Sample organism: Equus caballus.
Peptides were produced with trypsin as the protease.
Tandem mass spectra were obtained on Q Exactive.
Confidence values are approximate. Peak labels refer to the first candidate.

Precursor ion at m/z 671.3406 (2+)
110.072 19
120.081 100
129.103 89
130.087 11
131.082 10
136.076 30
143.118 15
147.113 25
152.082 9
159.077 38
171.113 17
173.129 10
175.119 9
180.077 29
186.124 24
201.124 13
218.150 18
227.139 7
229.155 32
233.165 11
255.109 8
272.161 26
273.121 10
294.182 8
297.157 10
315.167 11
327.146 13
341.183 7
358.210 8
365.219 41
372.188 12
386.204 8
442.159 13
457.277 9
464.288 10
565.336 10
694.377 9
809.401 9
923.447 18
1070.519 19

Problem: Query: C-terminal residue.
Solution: Lysine (K).

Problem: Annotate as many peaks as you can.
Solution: 147.113 -> y1 +K, 218.150 -> y2 +A, 365.219 -> y3 +F, 464.288 -> y4 +V, 565.336 -> y5 +T, 694.377 -> y6 +E, 809.401 -> y7 +D, 923.447 -> y8 +N, 1070.519 -> y9 +F, 159.077 -> b2 +TG, 272.161 -> b3 +L, 129.103 -> y1-H2O, 130.087 -> y1-NH3, 201.124 -> y2-NH3, 131.082 -> a2, 143.118 -> int. GL-CO, 171.113 -> int. GL, 120.081 -> Imm-F

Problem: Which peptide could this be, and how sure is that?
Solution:
#1 TGLFNDETVFAK (confidence 0.99)

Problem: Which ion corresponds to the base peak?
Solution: m/z 120.081, ion Imm-F, the immonium ion of phenylalanine.

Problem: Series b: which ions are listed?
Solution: b2 and b3.